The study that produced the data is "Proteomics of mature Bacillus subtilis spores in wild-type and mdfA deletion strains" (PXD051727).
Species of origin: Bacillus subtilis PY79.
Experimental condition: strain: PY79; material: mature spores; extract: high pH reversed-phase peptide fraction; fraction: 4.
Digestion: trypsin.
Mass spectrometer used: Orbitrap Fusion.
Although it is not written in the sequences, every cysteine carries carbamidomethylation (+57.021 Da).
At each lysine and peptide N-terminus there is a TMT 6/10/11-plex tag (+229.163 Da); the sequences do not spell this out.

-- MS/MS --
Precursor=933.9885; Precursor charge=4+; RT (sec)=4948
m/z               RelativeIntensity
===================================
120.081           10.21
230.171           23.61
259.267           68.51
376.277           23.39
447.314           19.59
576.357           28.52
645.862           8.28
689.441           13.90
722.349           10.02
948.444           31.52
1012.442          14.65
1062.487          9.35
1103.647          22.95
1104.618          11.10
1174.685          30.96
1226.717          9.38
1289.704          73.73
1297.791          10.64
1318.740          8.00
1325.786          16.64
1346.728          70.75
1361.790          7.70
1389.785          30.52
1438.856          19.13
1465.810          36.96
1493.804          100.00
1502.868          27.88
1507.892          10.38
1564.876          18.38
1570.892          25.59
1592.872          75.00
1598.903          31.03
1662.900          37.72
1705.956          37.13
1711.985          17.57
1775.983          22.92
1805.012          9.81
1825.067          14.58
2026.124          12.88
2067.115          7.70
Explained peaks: 120.081 (imm(F)); 230.171 (whole tag); 376.277 (y1); 447.314 (y2); 576.357 (y3); 689.441 (y4); 1103.647 (b6); 1104.618 (y8); 1174.685 (b7)
Peptide call: KATESQANGFVIVFDPTDSYGTEQIEAK
Confidence in the match: strong, 90%
Runners-up: none close
Mods: only the fixed ones
Chemical formula: C158[13C]12H265N36[15N]3O54
Calculated monoisotopic mass: 3731.9503 Da
Intensity explained: 17%
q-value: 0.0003
Source protein: Uncharacterized protein YqgB (yqgB, P54485)
Order not shown by the fragments: K1-Q6, N8-Y20, G21-Q24